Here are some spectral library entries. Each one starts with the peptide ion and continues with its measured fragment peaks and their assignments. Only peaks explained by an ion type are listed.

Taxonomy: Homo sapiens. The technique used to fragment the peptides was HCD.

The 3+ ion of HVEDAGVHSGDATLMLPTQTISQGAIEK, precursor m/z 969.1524
110.065 = 3 [b2-H2O^2]; 110.071 = 21 [imm H]; 209.140 = 15 [a2]; 237.134 = 23 [b2];
309.155 = 4 [PTQ-H2O internal]; 327.166 = 4 [PTQ internal]; 389.238 = 4 [y3]; 466.715 = 3 [b9^2];
481.201 = 3 [b4]; 517.294 = 8 [y5]; 552.737 = 10 [b11^2]; 588.255 = 12 [b12^2];
627.835 = 4 [y12-H2O^2]; 629.775 = 50 [b13-H2O^2]; 636.842 = 22 [y12^2]; 638.781 = 42 [b13^2];
645.349 = 3 [y6]; 686.318 = 56 [b14-H2O^2]; 693.385 = 7 [y13^2]; 695.323 = 71 [b14^2];
708.329 = 9 [b7]; 732.389 = 20 [y7]; 751.834 = 10 [b15-H2O^2]; 760.843 = 65 [b15^2];
817.388 = 33 [b16^2]; 845.471 = 3 [y8]; 946.525 = 14 [y9]; 1074.568 = 4 [y10];
1175.637 = 4 [y11]; 1255.657 = 8 [y12-NH3]; 1272.677 = 100 [y12]; 1516.786 = 4 [y14];
1520.675 = 4 [b15]
Certainty: 0.99

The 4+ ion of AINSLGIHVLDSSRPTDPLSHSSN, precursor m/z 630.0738
110.072 = 30 [imm H]; 133.061 = 7 [y1]; 157.134 = 100 [a2]; 173.129 = 7 [SL-CO internal];
185.129 = 24 [b2]; 201.124 = 9 [SL internal]; 202.083 = 11 [y2-H2O]; 225.099 = 6 [SH internal];
237.135 = 5 [HV internal]; 258.145 = 4 [SLG internal]; 297.156 = 4 [INS-H2O internal]; 299.172 = 4 [b3];
308.172 = 5 [GIH internal]; 315.167 = 6 [INS internal]; 372.188 = 10 [NSLG internal]; 407.241 = 4 [GIHV internal];
444.185 = 6 [y4]; 531.217 = 5 [y5]; 616.967 = 7 [y17^3]; 673.669 = 6 [y19^3];
692.827 = 6 [y13^2]; 711.364 = 5 [y20^3]; 740.376 = 10 [y21^3]; 741.354 = 16 [y7];
778.389 = 18 [y22^3]; 806.883 = 9 [y15^2]; 856.418 = 6 [y16^2]; 924.947 = 10 [y17^2];
1010.003 = 4 [y19^2]; 1010.500 = 6 [y19^2+i]
Certainty: 0.99

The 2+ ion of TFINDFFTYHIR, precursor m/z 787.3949
110.072 = 10 [imm H]; 120.081 = 48 [imm F]; 136.076 = 14 [imm Y]; 175.119 = 18 [y1];
200.140 = 6 [IN-CO internal]; 221.129 = 100 [a2]; 228.135 = 10 [IN internal]; 230.078 = 5 [ND internal];
249.124 = 60 [b2]; 288.203 = 9 [y2]; 343.161 = 12 [IND internal]; 362.208 = 5 [b3];
425.262 = 14 [y3]; 588.325 = 19 [y4]; 689.373 = 31 [y5]; 836.441 = 50 [y6];
983.511 = 51 [y7]; 1098.536 = 39 [y8]; 1195.550 = 10 [y9-NH3]; 1212.580 = 79 [y9];
1308.637 = 8 [y10-NH3]; 1325.665 = 33 [y10]
Certainty: 0.99

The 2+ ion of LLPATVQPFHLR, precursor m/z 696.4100
110.072 = 13 [imm H]; 120.081 = 14 [imm F]; 141.102 = 11 [PA-CO internal]; 158.093 = 2 [y1-NH3];
169.098 = 22 [PA internal]; 173.130 = 4 [TV-CO internal]; 175.119 = 6 [y1]; 199.181 = 25 [a2];
201.123 = 22 [TV internal]; 227.175 = 6 [b2]; 228.135 = 3 [VQ internal]; 252.134 = 12 [PAT-H2O internal];
270.144 = 24 [PAT internal]; 288.203 = 11 [y2]; 369.215 = 12 [PATV internal]; 497.273 = 7 [PATVQ internal];
499.281 = 4 [y8^2]; 574.322 = 15 [y10-H2O^2]; 583.327 = 73 [y10^2]; 669.383 = 100 [y5];
797.443 = 45 [y6]; 896.512 = 27 [y7]; 997.566 = 29 [y8]; 1068.592 = 5 [y9];
1069.596 = 6 [y9+i]; 1165.650 = 55 [y10]
Certainty: 0.99

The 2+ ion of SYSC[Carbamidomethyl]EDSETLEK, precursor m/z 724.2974
102.055 = 6 [imm E]; 129.102 = 8 [y1-H2O]; 130.086 = 7 [y1-NH3]; 136.076 = 16 [imm Y];
147.112 = 10 [y1]; 220.073 = 2 [SC[Carbamidomethyl]-CO internal]; 223.108 = 100 [a2]; 248.070 = 13 [SC[Carbamidomethyl] internal];
251.103 = 40 [b2]; 258.144 = 3 [y2-H2O]; 276.154 = 6 [y2]; 320.123 = 2 [b3-H2O];
338.132 = 6 [b3]; 377.113 = 6 [SC[Carbamidomethyl]E internal]; 389.238 = 7 [y3]; 490.285 = 10 [y4];
492.139 = 6 [SC[Carbamidomethyl]ED internal]; 555.732 = 9 [y9^2]; 599.245 = 8 [y10^2]; 619.333 = 2 [y5];
706.364 = 13 [y6]; 715.284 = 3 [prec-H2O^2]; 803.387 = 3 [y7-H2O]; 821.389 = 25 [y7];
932.417 = 3 [y8-H2O]; 950.431 = 30 [y8]; 1110.460 = 23 [y9]; 1179.473 = 3 [y10-H2O];
1197.493 = 44 [y10]
Certainty: 0.99